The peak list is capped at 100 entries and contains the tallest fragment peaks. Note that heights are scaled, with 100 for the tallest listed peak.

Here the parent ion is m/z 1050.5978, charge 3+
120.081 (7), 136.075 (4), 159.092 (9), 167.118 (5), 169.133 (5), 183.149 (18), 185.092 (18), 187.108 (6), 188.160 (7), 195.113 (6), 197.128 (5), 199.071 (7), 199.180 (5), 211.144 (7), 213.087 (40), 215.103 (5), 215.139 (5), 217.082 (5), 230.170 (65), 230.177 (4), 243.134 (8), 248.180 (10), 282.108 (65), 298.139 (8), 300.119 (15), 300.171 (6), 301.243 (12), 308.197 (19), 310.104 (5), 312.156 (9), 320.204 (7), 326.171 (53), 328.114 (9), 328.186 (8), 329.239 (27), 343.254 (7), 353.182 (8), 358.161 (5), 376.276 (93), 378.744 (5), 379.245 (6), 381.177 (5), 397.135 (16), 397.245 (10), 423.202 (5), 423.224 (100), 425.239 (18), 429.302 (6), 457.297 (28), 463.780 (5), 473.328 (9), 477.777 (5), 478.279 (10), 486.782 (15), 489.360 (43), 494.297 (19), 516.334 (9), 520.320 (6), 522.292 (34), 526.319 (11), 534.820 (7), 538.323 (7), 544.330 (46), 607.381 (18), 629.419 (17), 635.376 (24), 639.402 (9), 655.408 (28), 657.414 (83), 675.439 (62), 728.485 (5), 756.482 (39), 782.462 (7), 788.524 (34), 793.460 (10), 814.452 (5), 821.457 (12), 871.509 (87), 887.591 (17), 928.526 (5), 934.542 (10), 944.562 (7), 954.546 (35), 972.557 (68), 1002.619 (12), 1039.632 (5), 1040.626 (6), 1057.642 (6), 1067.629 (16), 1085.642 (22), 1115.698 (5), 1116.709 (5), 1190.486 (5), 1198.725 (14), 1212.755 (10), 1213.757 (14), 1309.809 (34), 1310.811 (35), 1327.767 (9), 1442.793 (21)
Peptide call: (+229.16)-VQSLVDTILEDPDSVPPIDVLWIK(+229.16)
Posterior probability: 99%
Modified residues: a TMT 6/10/11-plex tag on the N-terminus and a TMT 6/10/11-plex tag on K24 | Chemical formula: C140[13C]8H239N29[15N]2O43 | Calculated monoisotopic mass: 3148.7677 Da | Precursor error: +1.2 ppm | Intensity explained: 85% | Cleavages seen: 20 of 23 | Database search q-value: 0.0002 | Source protein: Sulfiredoxin-1 (Srxn1, Q7TP44) | Residues: 61-84 | Species: Rattus norvegicus | Order not shown by the fragments: P12-V15
Matched peaks: W immonium at 159.092, PP-CO internal at 167.118, VP-CO internal at 169.133, PI-CO internal at 183.149, DP-CO internal at 185.092, SV internal at 187.108, PP internal at 195.113, VP internal at 197.128, DT-H2O internal at 199.071, PI internal at 211.144, DP internal at 213.087, VD internal at 215.103, TI internal at 215.139, DT internal at 217.082, intact tag at 230.170, LE internal at 243.134, PDS-H2O internal at 282.108, PDS internal at 300.119, LW internal at 300.171, a1 at 301.243, PPI internal at 308.197, PID internal at 326.171, DPD internal at 328.114, LVD internal at 328.186, b1 at 329.239, LED internal at 358.161, y1 at 376.276, PPID internal at 423.224, PIDV internal at 425.239, a2 at 429.302, b2 at 457.297, y2 at 489.360, a3 at 516.334, PPIDV internal at 522.292, b3-H2O at 526.319, PIDVL internal at 538.323, b3 at 544.330, a4 at 629.419, PPIDVL internal at 635.376, b4-H2O at 639.402, y9++ at 655.408, b4 at 657.414, y3 at 675.439, a5 at 728.485, b5 at 756.482, y4 at 788.524, b6 at 871.509, y5 at 887.591, a7 at 944.562, b7-H2O at 954.546, b7 at 972.557, y6 at 1002.619, a8 at 1057.642, b8-H2O at 1067.629, b8 at 1085.642, y7 at 1115.698, y7 M+1 at 1116.709, b9 at 1198.725, y8 at 1212.755, y8 M+1 at 1213.757, y9 at 1309.809, y9 M+1 at 1310.811, b10 at 1327.767, b11 at 1442.793

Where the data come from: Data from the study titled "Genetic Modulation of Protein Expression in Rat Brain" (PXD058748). This sample is of Rattus norvegicus origin. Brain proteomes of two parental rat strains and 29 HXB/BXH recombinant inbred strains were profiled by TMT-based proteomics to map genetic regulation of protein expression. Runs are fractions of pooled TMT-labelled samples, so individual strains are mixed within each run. Sample details: material: whole brain. Peptides were produced with trypsin as the protease. Acquired on Orbitrap Fusion with HCD.